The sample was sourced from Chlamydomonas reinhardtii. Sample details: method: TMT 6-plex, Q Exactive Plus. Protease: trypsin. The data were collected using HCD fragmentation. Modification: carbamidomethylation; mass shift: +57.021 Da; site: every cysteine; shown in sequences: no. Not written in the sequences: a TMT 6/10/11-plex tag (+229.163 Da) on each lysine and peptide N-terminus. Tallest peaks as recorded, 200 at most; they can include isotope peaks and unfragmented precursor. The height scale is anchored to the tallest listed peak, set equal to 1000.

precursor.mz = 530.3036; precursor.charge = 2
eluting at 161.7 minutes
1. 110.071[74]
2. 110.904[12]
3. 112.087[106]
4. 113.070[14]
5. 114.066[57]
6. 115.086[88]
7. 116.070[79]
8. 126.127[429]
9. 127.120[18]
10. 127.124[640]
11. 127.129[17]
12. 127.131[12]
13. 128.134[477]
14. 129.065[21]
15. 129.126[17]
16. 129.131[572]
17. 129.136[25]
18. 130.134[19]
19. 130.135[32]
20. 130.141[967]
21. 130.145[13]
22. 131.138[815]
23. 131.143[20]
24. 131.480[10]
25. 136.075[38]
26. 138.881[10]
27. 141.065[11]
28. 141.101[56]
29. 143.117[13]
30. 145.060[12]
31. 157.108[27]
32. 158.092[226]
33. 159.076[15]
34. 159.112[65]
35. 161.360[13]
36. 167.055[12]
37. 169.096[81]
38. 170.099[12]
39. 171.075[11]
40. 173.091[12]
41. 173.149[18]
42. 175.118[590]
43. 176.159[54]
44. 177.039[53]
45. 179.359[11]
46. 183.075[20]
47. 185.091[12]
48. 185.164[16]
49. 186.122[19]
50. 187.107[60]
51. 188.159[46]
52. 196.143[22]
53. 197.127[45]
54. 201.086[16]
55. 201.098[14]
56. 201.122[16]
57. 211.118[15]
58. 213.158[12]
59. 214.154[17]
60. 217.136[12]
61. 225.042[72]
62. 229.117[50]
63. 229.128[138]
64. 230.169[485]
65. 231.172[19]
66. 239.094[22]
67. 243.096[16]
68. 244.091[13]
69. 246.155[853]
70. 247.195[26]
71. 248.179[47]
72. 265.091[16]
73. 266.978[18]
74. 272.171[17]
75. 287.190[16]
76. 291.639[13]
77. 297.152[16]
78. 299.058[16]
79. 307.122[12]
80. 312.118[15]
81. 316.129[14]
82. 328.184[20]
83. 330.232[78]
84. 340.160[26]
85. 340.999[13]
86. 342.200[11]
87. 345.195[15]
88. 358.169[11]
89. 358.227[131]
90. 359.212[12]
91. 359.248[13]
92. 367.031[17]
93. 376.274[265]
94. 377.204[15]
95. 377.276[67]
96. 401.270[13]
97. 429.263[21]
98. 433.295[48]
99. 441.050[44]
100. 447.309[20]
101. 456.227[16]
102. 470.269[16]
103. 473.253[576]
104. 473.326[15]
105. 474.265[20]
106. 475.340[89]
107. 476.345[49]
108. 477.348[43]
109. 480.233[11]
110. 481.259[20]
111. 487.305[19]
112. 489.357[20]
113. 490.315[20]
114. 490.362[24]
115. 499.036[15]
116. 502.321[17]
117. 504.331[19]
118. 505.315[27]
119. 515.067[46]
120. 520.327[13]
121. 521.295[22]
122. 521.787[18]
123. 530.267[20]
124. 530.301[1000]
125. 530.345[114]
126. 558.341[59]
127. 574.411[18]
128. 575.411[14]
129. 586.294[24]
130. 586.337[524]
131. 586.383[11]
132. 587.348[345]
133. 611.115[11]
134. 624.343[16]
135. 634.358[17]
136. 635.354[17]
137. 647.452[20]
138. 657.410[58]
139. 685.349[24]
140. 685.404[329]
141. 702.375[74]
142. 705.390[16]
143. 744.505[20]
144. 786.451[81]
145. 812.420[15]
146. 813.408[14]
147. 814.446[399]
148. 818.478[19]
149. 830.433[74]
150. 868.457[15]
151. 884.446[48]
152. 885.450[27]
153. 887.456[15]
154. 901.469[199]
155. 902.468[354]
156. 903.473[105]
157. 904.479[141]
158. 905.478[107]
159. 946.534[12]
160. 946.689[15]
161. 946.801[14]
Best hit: QDLVEAR [very likely, 95%]
Modifications: only the fixed ones
Molecular formula: C42[13C]4H79N12[15N]O15
Theoretical neutral mass: 1058.5923 Da
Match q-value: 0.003
Protein match: Prefoldin subunit 6 (CHLRE_12g502750v5, A8IJG5)
Organism: Chlamydomonas reinhardtii
Neutral mass: 1058.593 Da
Residues whose order the peaks leave open: none
Peaks accounted for: 112.087 = immonium R-NH3 | 126.127 = reporter | 127.120 = reporter | 127.124 = reporter | 127.129 = reporter | 127.131 = reporter | 128.134 = reporter | 129.126 = reporter | 129.131 = reporter | 129.136 = reporter | 130.134 = reporter | 130.135 = reporter | 130.141 = reporter | 130.145 = reporter | 131.138 = reporter | 131.143 = reporter | 157.108 = y1-H2O | 158.092 = y1-NH3 | 173.091 = int(EA-CO) | 175.118 = y1 | 183.075 = int(EA-H2O) | 185.164 = int(LV-CO) | 201.086 = int(EA) | 201.122 = int(DL-CO) | 213.158 = int(LV) | 229.117 = int(DL) | 229.128 = y2-NH3 | 230.169 = tag ion | 231.172 = tag ion M+1 | 246.155 = y2 | 328.184 = int(DLV) | 330.232 = a1 | 342.200 = int(LVE) | 358.169 = y3-NH3 | 358.227 = b1 | 456.227 = b2-NH3 | 473.253 = b2 | 474.265 = y4 | 521.295 = p-H2O++ | 521.787 = p-NH3++ | 530.301 = p++ | 558.341 = a3 | 586.337 = b3 | 587.348 = y5 | 657.410 = a4 | 685.349 = y6-NH3 | 685.404 = b4 | 702.375 = y6 | 786.451 = a5 | 814.446 = b5 | 868.457 = b6-NH3